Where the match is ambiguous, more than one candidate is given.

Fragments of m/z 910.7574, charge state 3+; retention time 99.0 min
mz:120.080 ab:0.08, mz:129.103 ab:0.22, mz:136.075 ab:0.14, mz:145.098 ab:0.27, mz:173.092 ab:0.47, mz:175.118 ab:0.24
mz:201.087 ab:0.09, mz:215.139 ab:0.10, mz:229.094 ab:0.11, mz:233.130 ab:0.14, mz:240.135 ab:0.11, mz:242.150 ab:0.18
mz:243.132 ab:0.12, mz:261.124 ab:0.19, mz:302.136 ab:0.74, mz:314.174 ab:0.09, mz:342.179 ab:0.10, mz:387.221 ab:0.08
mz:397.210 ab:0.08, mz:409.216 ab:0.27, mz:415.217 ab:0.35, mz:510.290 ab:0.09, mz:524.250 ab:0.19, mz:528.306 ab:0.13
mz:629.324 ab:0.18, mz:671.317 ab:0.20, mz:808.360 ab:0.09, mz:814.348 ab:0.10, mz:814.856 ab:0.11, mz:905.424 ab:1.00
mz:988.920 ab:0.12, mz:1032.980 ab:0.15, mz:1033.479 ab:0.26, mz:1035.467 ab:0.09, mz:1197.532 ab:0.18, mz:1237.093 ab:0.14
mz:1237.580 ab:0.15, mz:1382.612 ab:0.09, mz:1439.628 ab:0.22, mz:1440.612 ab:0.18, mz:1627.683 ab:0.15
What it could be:
* TAELLQVANYGMGGQYEPHFDFSR	high, 99%
Modified residues: none
Molecular formula: C122H176N32O38S
Matched intensity: 72%
Bonds covered: 14 of 23
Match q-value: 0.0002
Peak labels:
m/z 175.118: y1
m/z 409.216: y3
m/z 524.250: y4
m/z 671.317: y5
m/z 808.360: y6
m/z 905.424: y7
m/z 1197.532: y9
m/z 1382.612: y11
m/z 1439.628: y12
m/z 1627.683: y14
m/z 814.348: y14^2+
m/z 173.092: b2
m/z 302.136: b3
m/z 415.217: b4
m/z 528.306: b5
m/z 397.210: b4-18
m/z 510.290: b5-18
m/z 145.098: a2
m/z 387.221: a4
m/z 201.087: int. AE
m/z 215.139: int. EL-28
m/z 242.150: int. LQ
m/z 243.132: int. EL
m/z 120.080: Imm-F
m/z 136.075: Imm-Y
m/z 814.856: y14^2+ isotope

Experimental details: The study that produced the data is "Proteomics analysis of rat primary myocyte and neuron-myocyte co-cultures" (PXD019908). The material is from Rattus norvegicus. The sample: material: neonatal cardiomyocyte and sympathetic neuron co-culture cells; treatment: co-culture with sympathetic stellate neurons. Proteins were subjected to digestion with trypsin. The data come from Q Exactive.